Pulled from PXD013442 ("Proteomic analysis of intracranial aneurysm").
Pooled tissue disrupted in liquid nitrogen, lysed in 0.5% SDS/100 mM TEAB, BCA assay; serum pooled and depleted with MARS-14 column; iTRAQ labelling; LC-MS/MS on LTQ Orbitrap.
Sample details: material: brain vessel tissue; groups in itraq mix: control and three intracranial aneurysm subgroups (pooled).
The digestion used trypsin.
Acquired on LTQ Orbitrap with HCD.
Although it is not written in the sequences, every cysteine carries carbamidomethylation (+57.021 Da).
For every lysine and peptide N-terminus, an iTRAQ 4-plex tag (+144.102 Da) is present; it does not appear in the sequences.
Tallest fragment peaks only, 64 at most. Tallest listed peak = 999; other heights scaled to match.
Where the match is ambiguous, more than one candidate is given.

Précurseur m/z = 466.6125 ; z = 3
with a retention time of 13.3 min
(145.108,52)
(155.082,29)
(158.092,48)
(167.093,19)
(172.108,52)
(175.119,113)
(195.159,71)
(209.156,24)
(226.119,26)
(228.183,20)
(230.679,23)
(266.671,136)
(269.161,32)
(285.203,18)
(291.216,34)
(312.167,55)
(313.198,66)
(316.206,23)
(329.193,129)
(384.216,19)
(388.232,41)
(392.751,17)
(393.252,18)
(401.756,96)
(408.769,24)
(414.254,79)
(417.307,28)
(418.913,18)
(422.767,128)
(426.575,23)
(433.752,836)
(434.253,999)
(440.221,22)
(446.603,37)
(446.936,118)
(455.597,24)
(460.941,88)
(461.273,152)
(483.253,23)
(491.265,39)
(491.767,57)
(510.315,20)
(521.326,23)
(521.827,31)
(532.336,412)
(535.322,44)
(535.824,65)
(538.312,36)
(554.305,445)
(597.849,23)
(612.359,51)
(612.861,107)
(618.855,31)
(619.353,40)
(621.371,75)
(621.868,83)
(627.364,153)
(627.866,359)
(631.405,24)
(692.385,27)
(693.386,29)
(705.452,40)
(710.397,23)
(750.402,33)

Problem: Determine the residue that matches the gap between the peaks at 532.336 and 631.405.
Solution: A residue mass of 99.068, that of valine (V), matches the observed gap of 99.069.

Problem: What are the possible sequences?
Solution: KDVGRPQPGR [confident, 99%]

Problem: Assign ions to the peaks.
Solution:
mz,ion
175.119,y1
329.193,y3
554.305,y5
384.216,y7²⁺
433.752,y8²⁺
491.265,y9²⁺
417.307,b1
209.156,b1²⁺
532.336,b2
266.671,b2²⁺
631.405,b3
316.206,b3²⁺
422.767,b5²⁺
535.322,b7²⁺
612.359,b9²⁺
158.092,y1-NH3
312.167,y3-NH3
440.221,y4-NH3
693.386,y6-NH3
750.402,y7-NH3
414.254,b5-NH3²⁺
460.941,prec-NH3³⁺
155.082,internal-PG
226.119,internal-PQ
313.198,internal-VGR
145.108,intact tag

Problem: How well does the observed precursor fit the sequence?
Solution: m/z (calc) = 466.6120; error = +1.0 ppm.

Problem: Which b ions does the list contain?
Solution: b1, b2, b3, b5, b7 and b9.

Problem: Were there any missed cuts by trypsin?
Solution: Yes, 1: after K1.

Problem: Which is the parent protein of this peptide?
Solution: Transgelin-2 (TAGLN2, P37802), residues 40 to 49.